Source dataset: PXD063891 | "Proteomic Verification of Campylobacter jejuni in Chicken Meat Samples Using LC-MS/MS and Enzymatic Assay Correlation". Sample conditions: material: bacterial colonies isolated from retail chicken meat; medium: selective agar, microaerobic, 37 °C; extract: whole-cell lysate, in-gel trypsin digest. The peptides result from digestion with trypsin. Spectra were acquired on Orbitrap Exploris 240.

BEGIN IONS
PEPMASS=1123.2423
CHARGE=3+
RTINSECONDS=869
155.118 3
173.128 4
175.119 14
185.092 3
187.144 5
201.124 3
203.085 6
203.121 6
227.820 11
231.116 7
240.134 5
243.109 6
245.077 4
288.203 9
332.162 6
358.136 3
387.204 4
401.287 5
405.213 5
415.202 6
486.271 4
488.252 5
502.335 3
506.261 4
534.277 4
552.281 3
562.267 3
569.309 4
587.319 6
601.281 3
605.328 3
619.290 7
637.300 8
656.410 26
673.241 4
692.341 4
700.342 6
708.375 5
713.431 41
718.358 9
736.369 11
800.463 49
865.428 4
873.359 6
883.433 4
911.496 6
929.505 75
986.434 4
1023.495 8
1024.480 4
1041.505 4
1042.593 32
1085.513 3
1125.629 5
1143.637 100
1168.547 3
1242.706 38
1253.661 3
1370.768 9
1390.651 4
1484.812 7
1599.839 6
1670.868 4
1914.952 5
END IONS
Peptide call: VMTTFGVFGTVLSIDEADNQVTIESGPGTILR, almost certain, 99%
Elemental formula: C148H239N37O50S; Calculated mass: 3366.7017 Da; Error: +1.0 ppm; Matched intensity: 83%; Observed mass: 3366.705 Da
Annotated peaks: 1143.637 (y(11)), 929.505 (y(9)), 800.463 (y(8)), 713.431 (y(7)), 1242.706 (y(12)), 1042.593 (y(10)), 656.410 (y(6)), 175.119 (y(1)), 736.369 (b(7)), 1370.768 (y(13)), 288.203 (y(2)), 718.358 (b(7)-18), 1023.495 (b(10)-18), 637.300 (b(6)), 619.290 (b(6)-18), 1484.812 (y(14)), 231.116 (b(2)), 911.496 (y(9)-18), 1599.839 (y(15)), 203.121 (a(2)), 415.202 (b(4)-18), 243.109 (NQ internal), 332.162 (b(3)), 401.287 (y(3)), 1125.629 (y(11)-18), 1914.952 (y(18)), 405.213 (TFGV internal), 708.375 (a(7)), 865.428 (b(8)-18), 1670.868 (y(16)), 245.077 (DE internal), 1041.505 (b(10)), 883.433 (b(8)), 173.128 (TV-28 internal), 562.267 (b(5)-18), 201.124 (TV internal), 502.335 (y(4)), 1253.661 (b(12)), 358.136 (DNQ internal)